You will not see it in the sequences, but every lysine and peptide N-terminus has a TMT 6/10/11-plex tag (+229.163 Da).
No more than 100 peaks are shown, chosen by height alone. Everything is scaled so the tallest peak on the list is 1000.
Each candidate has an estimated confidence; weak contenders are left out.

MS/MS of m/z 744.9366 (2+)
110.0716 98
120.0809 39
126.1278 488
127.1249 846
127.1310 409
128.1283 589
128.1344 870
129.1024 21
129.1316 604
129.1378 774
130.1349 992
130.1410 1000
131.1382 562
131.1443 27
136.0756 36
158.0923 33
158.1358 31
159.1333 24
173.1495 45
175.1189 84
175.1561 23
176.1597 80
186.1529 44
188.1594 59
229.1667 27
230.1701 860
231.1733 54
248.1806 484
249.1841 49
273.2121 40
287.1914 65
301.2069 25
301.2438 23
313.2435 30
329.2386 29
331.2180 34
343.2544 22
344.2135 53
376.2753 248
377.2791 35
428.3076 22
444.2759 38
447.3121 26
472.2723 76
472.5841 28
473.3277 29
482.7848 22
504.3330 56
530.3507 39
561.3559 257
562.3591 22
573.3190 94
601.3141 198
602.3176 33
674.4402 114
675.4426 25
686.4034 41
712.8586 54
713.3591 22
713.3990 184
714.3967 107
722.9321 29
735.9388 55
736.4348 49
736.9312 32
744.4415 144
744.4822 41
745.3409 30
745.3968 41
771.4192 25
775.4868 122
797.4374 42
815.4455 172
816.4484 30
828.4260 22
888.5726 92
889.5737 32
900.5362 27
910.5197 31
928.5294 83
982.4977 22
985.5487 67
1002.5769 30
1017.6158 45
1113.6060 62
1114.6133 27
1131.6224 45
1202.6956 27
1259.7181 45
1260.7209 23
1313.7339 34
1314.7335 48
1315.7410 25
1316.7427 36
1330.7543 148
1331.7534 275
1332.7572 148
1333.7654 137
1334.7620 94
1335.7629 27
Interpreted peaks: y1 (376.2753) | y2 (504.3330) | y3 (561.3559) | y4 (674.4402) | y5 (775.4868) | y6 (888.5726) | y7 (1017.6158) | y9 (1202.6956) | b1 (287.1914) | b2 (344.2135) | b3 (472.2723) | b4 (601.3141) | b6 (815.4455) | b7 (928.5294) | b8 (985.5487) | b9 (1113.6060) | b6-H2O (797.4374) | b7-H2O (910.5197) | a3 (444.2759) | a4 (573.3190) | a7 (900.5362) | precursor-H2O(2+) (735.9388) | cleaved tag (230.1701) | reporter ion (126.1278) | reporter ion (127.1249) | reporter ion (127.1310) | reporter ion (128.1283) | reporter ion (128.1344) | reporter ion (129.1316) | reporter ion (129.1378) | reporter ion (130.1349) | reporter ion (130.1410) | reporter ion (131.1382) | reporter ion (131.1443) | cleaved tag iso1 (231.1733) | y1 iso1 (377.2791) | y3 iso1 (562.3591) | b4 iso1 (602.3176) | y4 iso1 (675.4426) | precursor-H2O(2+) iso1 (736.4348) | precursor-H2O(2+) iso2 (736.9312) | b6 iso1 (816.4484) | y6 iso1 (889.5737) | b9 iso1 (1114.6133)
Top candidate: GGQELTLGQK, 99%
Modifications: only the fixed ones
Formula: C59[13C]8H115N15[15N]2O20
Explained intensity: 75%
Protein: Titin (TTN, A0A5F5PKC5)
Residues: 4474-4483
Organism: Equus caballus
Residues the ladder does not order: none

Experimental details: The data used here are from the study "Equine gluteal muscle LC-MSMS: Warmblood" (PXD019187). Material from Equus caballus was analysed. Sample details: strain: Warmblood; material: gluteus medius muscle; mixed groups: myofibrillar myopathy and control horses in one TMT10 set; extract: RIPA buffer protein extract, tryptic peptides. Proteolysis: trypsin. For these measurements the instrument was Q Exactive HF.